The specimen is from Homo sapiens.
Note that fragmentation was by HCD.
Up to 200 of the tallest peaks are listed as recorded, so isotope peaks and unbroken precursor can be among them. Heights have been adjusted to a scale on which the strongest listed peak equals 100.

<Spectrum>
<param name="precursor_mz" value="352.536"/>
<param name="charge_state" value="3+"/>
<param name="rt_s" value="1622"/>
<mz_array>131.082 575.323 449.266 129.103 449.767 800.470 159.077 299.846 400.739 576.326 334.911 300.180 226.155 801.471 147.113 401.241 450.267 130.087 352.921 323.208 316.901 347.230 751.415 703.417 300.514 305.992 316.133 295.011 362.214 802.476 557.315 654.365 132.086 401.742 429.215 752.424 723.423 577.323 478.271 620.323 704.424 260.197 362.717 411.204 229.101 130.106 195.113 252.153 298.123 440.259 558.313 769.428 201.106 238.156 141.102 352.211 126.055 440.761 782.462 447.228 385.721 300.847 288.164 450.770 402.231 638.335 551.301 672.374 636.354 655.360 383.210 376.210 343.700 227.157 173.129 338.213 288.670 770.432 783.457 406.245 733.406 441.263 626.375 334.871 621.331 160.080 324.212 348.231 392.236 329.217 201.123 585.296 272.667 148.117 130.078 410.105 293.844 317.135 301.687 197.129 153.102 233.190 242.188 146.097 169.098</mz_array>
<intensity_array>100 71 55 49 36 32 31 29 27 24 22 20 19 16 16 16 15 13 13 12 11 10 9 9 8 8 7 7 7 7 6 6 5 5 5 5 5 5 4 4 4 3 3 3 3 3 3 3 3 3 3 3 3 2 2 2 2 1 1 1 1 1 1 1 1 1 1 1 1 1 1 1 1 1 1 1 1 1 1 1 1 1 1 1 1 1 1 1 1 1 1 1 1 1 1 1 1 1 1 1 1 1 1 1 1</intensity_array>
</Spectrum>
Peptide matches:
  SAPPKPMSLK	secure
Modified residues: none | Formula: C47H82N12O13S | Calculated monoisotopic mass: 1054.5845 Da | Share of listed intensity explained: 84% | Cleavages seen: 8 of 9 | Protein: T-complex protein 10A homolog 1 (TCP10L, Q8TDR4) | Position in protein: 162-171 | Protein's organism: Homo sapiens | Residues whose order the peaks leave open: S1-A2
Annotation:
129.103 y1-H2O
130.087 y1-NH3
130.106 y1-H2O isotope
131.082 a2
132.086 a2 isotope
141.102 int AP-CO
147.113 y1
148.117 y1 isotope
159.077 b2
160.080 b2 isotope
169.098 int AP
173.129 int SL-CO
195.113 int PP
201.106 int PM-CO
201.123 int SL
226.155 int PK
227.157 int PK isotope
229.101 int PM
242.188 y2-H2O
260.197 y2
288.164 y5^2
298.123 int PMS-H2O
299.846 y8^3
300.180 y8^3 isotope
300.514 y8^3 2nd isotope
300.847 y8^3 3rd isotope
316.133 int PMS
317.135 int PMS isotope
323.208 int PPK
324.212 int PPK isotope
329.217 y3-H2O
343.700 y6-NH3^2
347.230 y3
348.231 y3 isotope
400.739 y7^2
401.241 y7^2 isotope
401.742 y7^2 2nd isotope
429.215 int PMSL
440.259 y8-H2O^2
440.761 y8-H2O^2 isotope
441.263 y8-H2O^2 2nd isotope
449.266 y8^2
449.767 y8^2 isotope
450.267 y8^2 2nd isotope
450.770 y8^2 3rd isotope
478.271 y4
551.301 int PPKPM
557.315 y5-H2O
558.313 y5-H2O isotope
575.323 y5
576.326 y5 isotope
638.335 int PPKPMS
654.365 int PKPMSL
703.417 y6
704.424 y6 isotope
782.462 y7-H2O
800.470 y7
801.471 y7 isotope
802.476 y7 2nd isotope